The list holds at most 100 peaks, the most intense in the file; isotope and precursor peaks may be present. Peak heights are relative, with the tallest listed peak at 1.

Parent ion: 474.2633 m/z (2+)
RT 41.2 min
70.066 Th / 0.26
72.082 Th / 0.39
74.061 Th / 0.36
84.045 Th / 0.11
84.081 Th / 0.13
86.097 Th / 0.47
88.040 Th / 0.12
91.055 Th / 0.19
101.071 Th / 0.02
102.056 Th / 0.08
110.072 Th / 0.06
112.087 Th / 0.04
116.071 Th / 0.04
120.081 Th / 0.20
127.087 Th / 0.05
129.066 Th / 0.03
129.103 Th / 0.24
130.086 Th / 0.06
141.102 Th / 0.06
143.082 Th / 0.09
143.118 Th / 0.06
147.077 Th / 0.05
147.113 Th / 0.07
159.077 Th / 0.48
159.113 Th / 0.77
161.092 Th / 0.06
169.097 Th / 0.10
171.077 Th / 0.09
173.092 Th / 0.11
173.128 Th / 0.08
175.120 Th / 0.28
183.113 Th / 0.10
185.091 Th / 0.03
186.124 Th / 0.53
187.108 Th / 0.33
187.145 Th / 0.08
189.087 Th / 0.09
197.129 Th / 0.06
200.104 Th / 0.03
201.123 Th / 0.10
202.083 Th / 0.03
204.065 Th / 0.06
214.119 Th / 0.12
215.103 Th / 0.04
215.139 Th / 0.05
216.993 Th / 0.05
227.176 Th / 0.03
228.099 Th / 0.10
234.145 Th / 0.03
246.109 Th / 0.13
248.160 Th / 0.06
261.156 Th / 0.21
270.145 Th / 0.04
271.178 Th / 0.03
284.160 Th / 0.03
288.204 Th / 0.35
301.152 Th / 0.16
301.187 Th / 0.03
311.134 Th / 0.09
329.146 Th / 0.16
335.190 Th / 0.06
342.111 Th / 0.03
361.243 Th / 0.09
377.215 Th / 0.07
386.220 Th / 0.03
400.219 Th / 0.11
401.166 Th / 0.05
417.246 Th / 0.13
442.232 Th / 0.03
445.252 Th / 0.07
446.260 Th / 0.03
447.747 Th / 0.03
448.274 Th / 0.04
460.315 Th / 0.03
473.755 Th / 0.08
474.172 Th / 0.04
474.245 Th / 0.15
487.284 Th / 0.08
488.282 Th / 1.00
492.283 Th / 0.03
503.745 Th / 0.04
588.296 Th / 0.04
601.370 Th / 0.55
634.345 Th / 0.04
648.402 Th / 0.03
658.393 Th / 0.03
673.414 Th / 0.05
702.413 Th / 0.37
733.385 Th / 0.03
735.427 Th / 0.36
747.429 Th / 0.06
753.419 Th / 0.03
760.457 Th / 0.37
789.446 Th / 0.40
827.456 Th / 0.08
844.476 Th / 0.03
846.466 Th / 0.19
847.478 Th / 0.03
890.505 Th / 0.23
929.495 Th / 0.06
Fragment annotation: y1 175.12; y2 288.20; y3 417.25; y4 488.28; y5 601.37; y5++ 301.19; y6 702.41; y7 789.45; y8 846.47; b2 159.08; b3 246.11; y2-NH3 271.18; y3-NH3 400.22; y7-H2O++ 386.22; b3-H2O 228.10; b4-H2O 329.15; b5-H2O 442.23; a1 74.06; immonium E-H2O 84.05; immonium L/I 86.10; immonium E 102.06; immonium R-NH3 112.09
Interpretation: TGSTIAEIR (high)
Mods: none
Elemental formula: C39H70N12O15
Mass error: +3.9 ppm
Protein: MYND-type zinc finger-containing chromatin reader ZMYND8 (ZMYND8, Q9ULU4)
Precursor neutral mass: 946.512 Da
Order not shown by the fragments: none

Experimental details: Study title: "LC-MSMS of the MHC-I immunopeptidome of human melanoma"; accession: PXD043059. The sample originates from Homo sapiens. Sample details: extract: MHC class I immunoprecipitated peptides. No digest: the peptides were measured without adding a protease. Instrument: orbitrap.